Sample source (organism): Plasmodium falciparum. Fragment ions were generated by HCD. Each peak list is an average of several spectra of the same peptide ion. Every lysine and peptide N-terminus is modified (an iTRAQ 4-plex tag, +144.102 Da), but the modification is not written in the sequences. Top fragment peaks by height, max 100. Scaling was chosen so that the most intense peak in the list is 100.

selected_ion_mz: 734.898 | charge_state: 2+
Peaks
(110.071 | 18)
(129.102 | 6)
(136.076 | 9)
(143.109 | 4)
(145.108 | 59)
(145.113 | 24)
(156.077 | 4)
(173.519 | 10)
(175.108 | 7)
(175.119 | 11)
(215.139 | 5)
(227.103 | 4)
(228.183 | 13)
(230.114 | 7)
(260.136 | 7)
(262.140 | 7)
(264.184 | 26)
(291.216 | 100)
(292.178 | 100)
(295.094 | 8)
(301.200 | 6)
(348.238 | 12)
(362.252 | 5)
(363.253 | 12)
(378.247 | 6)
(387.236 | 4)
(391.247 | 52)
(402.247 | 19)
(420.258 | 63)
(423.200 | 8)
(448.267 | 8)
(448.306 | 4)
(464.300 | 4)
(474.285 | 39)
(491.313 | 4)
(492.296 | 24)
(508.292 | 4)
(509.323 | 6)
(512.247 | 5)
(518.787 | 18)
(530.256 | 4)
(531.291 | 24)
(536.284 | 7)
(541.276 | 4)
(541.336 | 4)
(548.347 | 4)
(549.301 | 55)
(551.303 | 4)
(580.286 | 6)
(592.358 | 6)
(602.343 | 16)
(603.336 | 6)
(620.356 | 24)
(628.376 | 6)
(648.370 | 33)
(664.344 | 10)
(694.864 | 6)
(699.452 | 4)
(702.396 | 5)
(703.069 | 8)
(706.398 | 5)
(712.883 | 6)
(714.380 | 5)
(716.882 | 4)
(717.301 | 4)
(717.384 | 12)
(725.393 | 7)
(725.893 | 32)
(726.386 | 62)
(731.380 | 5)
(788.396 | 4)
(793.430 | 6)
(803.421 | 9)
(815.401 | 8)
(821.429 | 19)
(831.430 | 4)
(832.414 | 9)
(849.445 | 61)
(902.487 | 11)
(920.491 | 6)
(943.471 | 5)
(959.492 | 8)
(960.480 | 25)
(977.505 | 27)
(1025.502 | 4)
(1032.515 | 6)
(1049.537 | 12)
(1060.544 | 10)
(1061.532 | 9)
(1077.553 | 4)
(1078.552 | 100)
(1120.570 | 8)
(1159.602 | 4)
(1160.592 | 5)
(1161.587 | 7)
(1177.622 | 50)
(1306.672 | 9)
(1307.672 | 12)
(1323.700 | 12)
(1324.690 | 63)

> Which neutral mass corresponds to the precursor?
1467.781 Da, obtained as 2 × (m/z − 1.00728).

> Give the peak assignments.
291.216 is y_1, 420.258 is y_2, 549.301 is y_3, 648.370 is y_4, 849.445 is y_6, 977.505 is y_7, 1078.552 is y_8, 1177.622 is y_9, 292.178 is b_1, 391.247 is b_2, 492.296 is b_3, 620.356 is b_4, 821.429 is b_6, 920.491 is b_7, 1049.537 is b_8, 402.247 is y_2-H2O, 531.291 is y_3-H2O, 831.430 is y_6-H2O, 832.414 is y_6-NH3, 959.492 is y_7-H2O, 960.480 is y_7-NH3, 1060.544 is y_8-H2O, 1061.532 is y_8-NH3, 1159.602 is y_9-H2O, 474.285 is b_3-H2O, 602.343 is b_4-H2O, 803.421 is b_6-H2O, 902.487 is b_7-H2O, 1032.515 is b_8-NH3, 264.184 is a_1, 363.253 is a_2, 464.300 is a_3, 592.358 is a_4, 793.430 is a_6, 725.893 is prec-H2O++, 726.386 is prec-NH3++, 230.114 is internal TQ, 145.108 is cleaved tag, 603.336 is b_4-H2O 13C, 1160.592 is y_9-H2O 13C, 1161.587 is y_9-H2O 13C2

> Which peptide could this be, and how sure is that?
FVTQNSVEEK, 99%